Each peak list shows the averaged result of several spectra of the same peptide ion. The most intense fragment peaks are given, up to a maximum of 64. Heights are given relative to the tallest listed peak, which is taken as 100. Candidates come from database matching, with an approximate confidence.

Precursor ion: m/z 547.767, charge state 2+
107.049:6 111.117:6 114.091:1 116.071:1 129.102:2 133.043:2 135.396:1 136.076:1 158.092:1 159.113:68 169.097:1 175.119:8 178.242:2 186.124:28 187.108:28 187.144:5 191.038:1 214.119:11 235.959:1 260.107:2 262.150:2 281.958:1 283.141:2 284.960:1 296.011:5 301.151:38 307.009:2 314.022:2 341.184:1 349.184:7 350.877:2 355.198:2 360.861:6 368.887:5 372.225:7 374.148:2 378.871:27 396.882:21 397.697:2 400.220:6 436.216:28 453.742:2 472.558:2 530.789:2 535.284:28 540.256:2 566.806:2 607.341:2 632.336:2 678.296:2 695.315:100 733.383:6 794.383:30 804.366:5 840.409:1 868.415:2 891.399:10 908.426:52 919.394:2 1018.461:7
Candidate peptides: {"SVNVC(+57.02)VSSSR": "99%"}
Chemical formula: C42H75N15O17S
Cleavages seen: 8 of 9
Ion assignments: 133.043: immonium C(cam) | 158.092: y1-17 | 159.113: a2 | 169.097: b2-18 | 175.119: y1 | 186.124: int. VN-28 | 187.108: b2 | 214.119: int. VN | 260.107: int. VC(+57.02) | 262.150: y2 | 283.141: b3-18 | 301.151: b3 | 349.184: y3 | 372.225: a4 | 374.148: int. NVC(+57.02) | 397.697: y7(2+) | 400.220: b4 | 436.216: y4 | 535.284: y5 | 695.315: y6 | 794.383: y7 | 891.399: y8-17 | 908.426: y8

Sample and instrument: Sample source (organism): Homo sapiens. Ion dissociation was performed by HCD.